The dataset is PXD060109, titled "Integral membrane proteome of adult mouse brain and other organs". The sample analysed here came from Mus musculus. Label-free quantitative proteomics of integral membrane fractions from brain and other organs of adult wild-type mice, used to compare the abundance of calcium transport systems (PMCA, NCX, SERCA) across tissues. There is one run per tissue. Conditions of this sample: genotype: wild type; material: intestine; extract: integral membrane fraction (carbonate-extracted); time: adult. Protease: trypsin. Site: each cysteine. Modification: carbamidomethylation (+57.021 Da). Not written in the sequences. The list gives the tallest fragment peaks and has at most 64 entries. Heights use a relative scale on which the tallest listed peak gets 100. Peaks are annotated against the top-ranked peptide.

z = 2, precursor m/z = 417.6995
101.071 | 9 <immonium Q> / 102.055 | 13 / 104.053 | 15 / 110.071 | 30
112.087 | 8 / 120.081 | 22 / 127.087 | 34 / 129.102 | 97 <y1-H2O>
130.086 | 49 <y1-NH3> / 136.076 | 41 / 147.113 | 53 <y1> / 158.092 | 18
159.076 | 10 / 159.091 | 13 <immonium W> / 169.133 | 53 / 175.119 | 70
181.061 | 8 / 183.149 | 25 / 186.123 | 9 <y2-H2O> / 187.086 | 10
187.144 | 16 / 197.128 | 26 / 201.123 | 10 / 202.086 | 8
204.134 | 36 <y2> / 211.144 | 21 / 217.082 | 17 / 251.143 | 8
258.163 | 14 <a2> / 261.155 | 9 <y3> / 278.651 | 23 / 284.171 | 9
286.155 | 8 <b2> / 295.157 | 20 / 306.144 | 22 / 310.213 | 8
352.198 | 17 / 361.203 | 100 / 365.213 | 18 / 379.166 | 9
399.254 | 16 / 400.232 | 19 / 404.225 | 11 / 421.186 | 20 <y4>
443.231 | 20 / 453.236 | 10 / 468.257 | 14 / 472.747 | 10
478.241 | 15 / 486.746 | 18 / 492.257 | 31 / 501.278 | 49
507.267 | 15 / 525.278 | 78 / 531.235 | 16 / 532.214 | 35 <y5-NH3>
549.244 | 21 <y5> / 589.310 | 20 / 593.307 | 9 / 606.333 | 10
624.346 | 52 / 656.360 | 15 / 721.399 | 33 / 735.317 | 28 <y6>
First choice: VWQCGGK
Assignment confidence: secure, 99%
Mods: only the fixed ones; Molecular formula: C36H55N11O10S; Share of listed intensity explained: 26%; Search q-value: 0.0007; Protein: Polypeptide N-acetylgalactosaminyltransferase 4 (Galnt4, O08832); Location: 345-351; Taxon: Mus musculus; Order not shown by the fragments: none